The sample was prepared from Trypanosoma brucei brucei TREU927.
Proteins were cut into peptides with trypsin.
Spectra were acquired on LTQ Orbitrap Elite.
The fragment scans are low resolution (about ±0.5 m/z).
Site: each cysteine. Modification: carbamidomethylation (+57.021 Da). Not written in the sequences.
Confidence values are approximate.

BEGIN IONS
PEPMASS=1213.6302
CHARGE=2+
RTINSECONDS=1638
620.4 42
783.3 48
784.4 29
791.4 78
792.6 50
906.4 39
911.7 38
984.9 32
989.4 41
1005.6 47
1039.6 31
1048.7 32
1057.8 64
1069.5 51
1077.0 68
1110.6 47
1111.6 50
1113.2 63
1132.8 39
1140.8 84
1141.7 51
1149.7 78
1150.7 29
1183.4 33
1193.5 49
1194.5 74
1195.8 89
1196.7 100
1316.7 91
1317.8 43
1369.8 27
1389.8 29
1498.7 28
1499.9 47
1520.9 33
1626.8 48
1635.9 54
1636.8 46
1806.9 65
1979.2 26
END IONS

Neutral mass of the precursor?
Neutral mass: 2425.246 Da; formula: (m/z − 1.00728) × 2.

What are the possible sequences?
1) LAQHGLYQQATPIVDELHHQK (99%)

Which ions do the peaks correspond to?
| m/z | ion |
|---|---|
| 620.4 | b6 |
| 783.3 | b7 |
| 784.4 | b7 isotope |
| 791.4 | y6 |
| 906.4 | y7 |
| 1005.6 | y8 |
| 1039.6 | b9 |
| 1057.8 | y18++ |
| 1110.6 | b10 |
| 1140.8 | b20++ |
| 1316.7 | y11 |
| 1317.8 | y11 isotope |
| 1369.8 | y12-H2O |
| 1498.7 | y13-NH3 |
| 1520.9 | b14 |
| 1635.9 | b15 |
| 1636.8 | b15 isotope |
| 1806.9 | y15 |

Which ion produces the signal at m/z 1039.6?
The ion observed at m/z 1039.6 is b9. It represents the first 9 residues (LAQHGLYQQ), charge 1+.